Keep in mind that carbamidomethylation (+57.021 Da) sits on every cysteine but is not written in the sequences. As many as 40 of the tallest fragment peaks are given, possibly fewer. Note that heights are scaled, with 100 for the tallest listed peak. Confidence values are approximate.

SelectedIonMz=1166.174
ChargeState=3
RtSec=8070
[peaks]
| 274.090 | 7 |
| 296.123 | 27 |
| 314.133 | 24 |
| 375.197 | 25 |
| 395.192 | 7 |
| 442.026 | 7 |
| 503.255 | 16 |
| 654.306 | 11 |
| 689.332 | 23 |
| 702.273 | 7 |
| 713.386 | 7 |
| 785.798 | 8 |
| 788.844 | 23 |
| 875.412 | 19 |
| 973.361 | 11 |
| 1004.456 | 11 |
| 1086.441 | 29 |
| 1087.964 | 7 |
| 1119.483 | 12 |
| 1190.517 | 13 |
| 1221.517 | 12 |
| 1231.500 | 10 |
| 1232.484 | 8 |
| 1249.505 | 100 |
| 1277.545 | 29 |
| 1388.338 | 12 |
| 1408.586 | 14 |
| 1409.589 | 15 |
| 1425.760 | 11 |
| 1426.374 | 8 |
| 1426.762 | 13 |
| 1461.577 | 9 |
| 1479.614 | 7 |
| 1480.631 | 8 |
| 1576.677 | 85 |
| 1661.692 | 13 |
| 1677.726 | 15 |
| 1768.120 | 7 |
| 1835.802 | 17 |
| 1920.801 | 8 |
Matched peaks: 296.123 internal-PDT-H2O | 314.133 internal-PDT | 375.197 y4 | 503.255 y5 | 689.332 y6 | 788.844 y14^2 | 875.412 y7 | 973.361 b9 | 1004.456 y8 | 1086.441 b10 | 1119.483 y9 | 1190.517 y10 | 1221.517 a11 | 1231.500 b11-H2O | 1232.484 b11-NH3 | 1249.505 b11 | 1277.545 y11 | 1408.586 y12 | 1409.589 y12 M+1 | 1461.577 b13 | 1479.614 y13 | 1576.677 y14 | 1661.692 b15 | 1677.726 y15 | 1835.802 y17 | 1920.801 b18
ID: GSGQEFHDDLYPDTVGTTPAMSADEWWQGGNK, 99%
Modified residues: none | Cleavages seen: 17 of 31 | Protein's organism: Sparus aurata | Measured neutral mass: 3495.500 Da | Stretches of unproven order: G1-D9, P12-D13, T14-V15, G16-T17, G29-K32

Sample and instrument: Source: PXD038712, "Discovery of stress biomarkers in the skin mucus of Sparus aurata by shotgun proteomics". Sampled organism(s): Sparus aurata. Proteins were subjected to digestion with trypsin. Instrument | Q Exactive.